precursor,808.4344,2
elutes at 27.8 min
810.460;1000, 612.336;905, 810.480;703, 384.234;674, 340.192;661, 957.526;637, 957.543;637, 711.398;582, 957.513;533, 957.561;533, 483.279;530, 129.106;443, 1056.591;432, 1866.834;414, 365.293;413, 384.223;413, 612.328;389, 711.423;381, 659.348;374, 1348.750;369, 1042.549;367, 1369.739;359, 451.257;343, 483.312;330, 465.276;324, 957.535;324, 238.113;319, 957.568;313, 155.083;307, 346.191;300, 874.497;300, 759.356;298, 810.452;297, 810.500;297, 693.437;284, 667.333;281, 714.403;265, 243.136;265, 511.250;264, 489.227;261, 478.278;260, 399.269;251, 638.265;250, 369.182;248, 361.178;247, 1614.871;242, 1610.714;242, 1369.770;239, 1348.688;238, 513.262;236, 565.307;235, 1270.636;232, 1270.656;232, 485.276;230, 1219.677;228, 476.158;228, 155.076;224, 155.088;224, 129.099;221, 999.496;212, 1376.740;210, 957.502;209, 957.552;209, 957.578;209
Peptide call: GPLEYVPSAKVEVVE
How sure: 99%
Modifications: none | Chemical formula: C74H118N16O24 | Calculated monoisotopic mass: 1614.8505 Da | Backbone bonds with an ion: 8 of 14 | Protein: Major vault protein (MVP, Q14764) | Residues: 361-375 | Precursor neutral mass: 1614.854 Da | Stretches of unproven order: G1-P2, P7-K10, V11-E12, V14-E15
Peaks accounted for: y9 = 957.526, y10 = 1056.591, b6 = 659.348, b10 = 1042.549, b13 = 1369.739, b2 = 155.083, y3 = 346.191, y12 = 1348.688, b10-NH3++ = 513.262, b12 = 1270.656, y11 = 1219.677

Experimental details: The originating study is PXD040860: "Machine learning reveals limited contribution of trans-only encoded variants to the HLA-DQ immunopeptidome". The sample is from Homo sapiens. Sample details: run type: fraction series; strain: IHW09043; material: HLA-homozygous B lymphoblastoid cells; medium: RPMI with 15% fetal bovine serum and sodium pyruvate; extract: HLA-DQ-bound peptides (SPVL3 antibody affinity eluate); fraction: RP-HPLC fraction 22. Take into account that no protease digestion was applied to these peptides. Source instrument: TripleTOF 5600.